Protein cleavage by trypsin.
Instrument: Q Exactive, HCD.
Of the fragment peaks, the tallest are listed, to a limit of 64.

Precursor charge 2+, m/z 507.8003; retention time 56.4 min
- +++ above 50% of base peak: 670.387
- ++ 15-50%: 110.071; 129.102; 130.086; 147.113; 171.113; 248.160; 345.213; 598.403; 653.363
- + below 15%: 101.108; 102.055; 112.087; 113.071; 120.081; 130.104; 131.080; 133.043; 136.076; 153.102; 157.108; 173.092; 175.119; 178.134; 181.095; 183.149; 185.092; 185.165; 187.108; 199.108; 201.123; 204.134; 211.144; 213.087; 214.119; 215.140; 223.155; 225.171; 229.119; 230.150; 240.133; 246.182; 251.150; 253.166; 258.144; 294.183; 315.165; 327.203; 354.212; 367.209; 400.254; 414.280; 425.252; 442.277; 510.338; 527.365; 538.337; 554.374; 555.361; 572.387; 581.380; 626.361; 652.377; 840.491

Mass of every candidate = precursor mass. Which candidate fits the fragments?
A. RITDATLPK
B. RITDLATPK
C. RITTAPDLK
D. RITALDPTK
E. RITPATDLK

Candidate D, RITALDPTK. Totals of matched b and y ions: 1 for A, 3 for B, 1 for C, 6 for D and 1 for E.

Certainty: 99%
Labelled peaks: 147.113 y(1) | 248.160 y(2) | 345.213 y(3) | 442.277 b(4) | 555.361 b(5) | 670.387 b(6) | 129.102 y(1)-H2O | 130.086 y(1)-NH3 | 230.150 y(2)-H2O | 327.203 y(3)-H2O | 253.166 b(2)-NH3 | 354.212 b(3)-NH3 | 425.252 b(4)-NH3 | 538.337 b(5)-NH3 | 652.377 b(6)-H2O | 653.363 b(6)-NH3 | 414.280 a(4) | 527.365 a(5) | 171.113 int. PT-CO | 173.092 int. TA | 181.095 int. PT-H2O | 185.092 int. DP-CO | 199.108 int. PT | 201.123 int. LD-CO | 213.087 int. DP | 215.140 int. IT | 229.119 int. LD | 101.108 imm K | 112.087 imm R-NH3 | 130.104 y(1)-H2O M+1